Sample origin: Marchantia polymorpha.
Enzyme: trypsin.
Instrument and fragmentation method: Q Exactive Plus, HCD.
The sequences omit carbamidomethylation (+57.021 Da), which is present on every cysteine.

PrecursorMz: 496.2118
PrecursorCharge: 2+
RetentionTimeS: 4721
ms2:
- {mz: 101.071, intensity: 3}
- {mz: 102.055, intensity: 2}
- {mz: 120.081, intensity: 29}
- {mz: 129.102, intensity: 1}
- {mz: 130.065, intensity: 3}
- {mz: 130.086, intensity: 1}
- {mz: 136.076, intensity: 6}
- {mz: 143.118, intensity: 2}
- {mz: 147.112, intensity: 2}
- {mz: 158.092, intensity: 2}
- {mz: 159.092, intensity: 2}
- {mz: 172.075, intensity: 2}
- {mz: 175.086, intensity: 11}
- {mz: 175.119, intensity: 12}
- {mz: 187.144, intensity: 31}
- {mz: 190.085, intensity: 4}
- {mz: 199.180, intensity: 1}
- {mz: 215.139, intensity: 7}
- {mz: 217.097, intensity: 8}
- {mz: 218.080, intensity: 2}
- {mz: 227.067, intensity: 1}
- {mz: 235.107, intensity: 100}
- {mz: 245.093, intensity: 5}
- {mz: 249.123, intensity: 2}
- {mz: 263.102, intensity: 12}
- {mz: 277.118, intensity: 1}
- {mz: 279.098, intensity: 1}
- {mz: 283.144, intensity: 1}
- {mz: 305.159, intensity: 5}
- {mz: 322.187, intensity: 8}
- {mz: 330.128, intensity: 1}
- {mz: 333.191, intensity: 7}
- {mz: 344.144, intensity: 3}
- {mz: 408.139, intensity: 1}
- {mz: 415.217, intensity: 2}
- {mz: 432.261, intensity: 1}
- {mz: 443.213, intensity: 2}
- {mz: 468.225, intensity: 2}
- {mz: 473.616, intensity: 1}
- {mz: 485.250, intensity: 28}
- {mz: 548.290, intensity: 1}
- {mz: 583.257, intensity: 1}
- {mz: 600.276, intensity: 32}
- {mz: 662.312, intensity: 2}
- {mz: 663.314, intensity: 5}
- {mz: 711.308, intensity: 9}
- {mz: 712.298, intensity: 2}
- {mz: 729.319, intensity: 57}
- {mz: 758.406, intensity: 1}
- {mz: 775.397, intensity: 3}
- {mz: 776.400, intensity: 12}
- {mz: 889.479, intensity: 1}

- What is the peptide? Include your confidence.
  DFEDYFR
Estimated probability: 99%

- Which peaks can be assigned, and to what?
  175.12 → y1
322.19 → y2
485.25 → y3
600.28 → y4
729.32 → y5
263.10 → b2
158.09 → y1-NH3
305.16 → y2-NH3
468.23 → y3-NH3
711.31 → y5-H2O
712.30 → y5-NH3
245.09 → b2-H2O
235.11 → a2
249.12 → internal FE-CO
277.12 → internal FE
279.10 → internal DY
408.14 → internal EDY
102.06 → immonium E
120.08 → immonium F
136.08 → immonium Y

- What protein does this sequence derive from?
  Uncharacterized protein (AXG93_1864s1440, A0A176WRV2), residues 6 to 12 (other genes whose proteins hold it: 1).